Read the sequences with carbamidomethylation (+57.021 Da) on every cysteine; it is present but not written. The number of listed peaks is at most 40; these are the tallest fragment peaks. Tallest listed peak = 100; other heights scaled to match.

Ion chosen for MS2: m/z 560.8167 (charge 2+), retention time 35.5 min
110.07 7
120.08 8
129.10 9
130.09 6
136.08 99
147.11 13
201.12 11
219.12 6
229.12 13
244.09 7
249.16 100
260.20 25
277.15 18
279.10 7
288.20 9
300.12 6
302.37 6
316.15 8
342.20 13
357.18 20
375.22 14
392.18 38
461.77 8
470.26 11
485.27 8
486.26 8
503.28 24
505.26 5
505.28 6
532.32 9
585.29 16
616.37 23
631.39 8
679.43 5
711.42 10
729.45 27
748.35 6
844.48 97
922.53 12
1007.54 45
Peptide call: IYDLIQDIK
How sure: secure
Mods: none
Formula: C52H85N11O16
Error: +1.1 ppm
Intensity explained: 83%
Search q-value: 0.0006
Measured neutral mass: 1119.619 Da
Peak assignments: 249.16 (a(2)) | 136.08 (Imm-Y) | 844.48 (y(7)) | 1007.54 (y(8)) | 392.18 (b(3)) | 729.45 (y(6)) | 260.20 (y(2)) | 503.28 (y(4)) | 616.37 (y(5)) | 357.18 (int(IQD)) | 277.15 (b(2)) | 375.22 (y(3)) | 147.11 (y(1)) | 342.20 (int(DLI)) | 229.12 (int(DL)) | 470.26 (int(DLIQ)) | 201.12 (int(DL-CO)) | 129.10 (y(1)-H2O) | 485.27 (y(4)-H2O) | 486.26 (y(4)-NH3) | 244.09 (int(QD)) | 279.10 (int(YD)) | 130.09 (y(1)-NH3) | 505.26 (b(4))

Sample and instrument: Species of origin: Legionella pneumophila. Cleavage enzyme: trypsin. Spectra were recorded on Q Exactive using HCD fragmentation.